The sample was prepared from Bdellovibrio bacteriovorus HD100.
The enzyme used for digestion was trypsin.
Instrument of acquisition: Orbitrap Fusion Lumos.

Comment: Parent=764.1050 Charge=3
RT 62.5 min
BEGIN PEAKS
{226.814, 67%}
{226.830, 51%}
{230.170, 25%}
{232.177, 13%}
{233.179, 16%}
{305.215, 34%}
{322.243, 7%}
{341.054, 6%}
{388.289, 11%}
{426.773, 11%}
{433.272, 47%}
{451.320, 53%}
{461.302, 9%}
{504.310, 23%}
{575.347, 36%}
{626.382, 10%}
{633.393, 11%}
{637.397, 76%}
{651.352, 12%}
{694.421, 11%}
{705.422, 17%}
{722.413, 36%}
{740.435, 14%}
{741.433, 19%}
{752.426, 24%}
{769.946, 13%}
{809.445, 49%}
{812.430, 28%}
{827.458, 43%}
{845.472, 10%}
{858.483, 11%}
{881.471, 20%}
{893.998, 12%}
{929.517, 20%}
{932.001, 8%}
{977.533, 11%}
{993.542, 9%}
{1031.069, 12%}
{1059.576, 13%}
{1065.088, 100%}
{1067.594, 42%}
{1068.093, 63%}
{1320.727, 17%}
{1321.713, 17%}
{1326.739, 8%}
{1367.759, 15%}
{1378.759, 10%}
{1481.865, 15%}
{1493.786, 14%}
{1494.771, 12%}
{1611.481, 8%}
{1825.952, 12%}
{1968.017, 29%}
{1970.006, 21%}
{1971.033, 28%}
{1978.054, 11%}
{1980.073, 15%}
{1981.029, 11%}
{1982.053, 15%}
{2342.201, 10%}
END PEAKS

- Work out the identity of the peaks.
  {"intact tag": 305.22, "b1": 433.27, "y1": 451.32, "b2": 504.31, "b3": 575.35, "y2": 637.40, "a4": 694.42, "b8 2+": 705.42, "b4": 722.41, "y7 2+": 741.43, "y3": 752.43, "b9 2+": 769.95, "b5": 809.45, "b10 2+": 827.46, "internal PAK(tmtpro)ED": 845.47, "y9 2+": 858.48, "y4": 881.47, "y10 2+": 894.00, "y11 2+": 929.52, "b7": 977.53, "y7": 1481.87}

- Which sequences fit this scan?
  (tmtpro)-QAAFSPAK(tmtpro)EDWK(tmtpro) [very strong, 99%]

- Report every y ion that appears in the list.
  y1, y2, y3, y4, y7, y9, y10 and y11.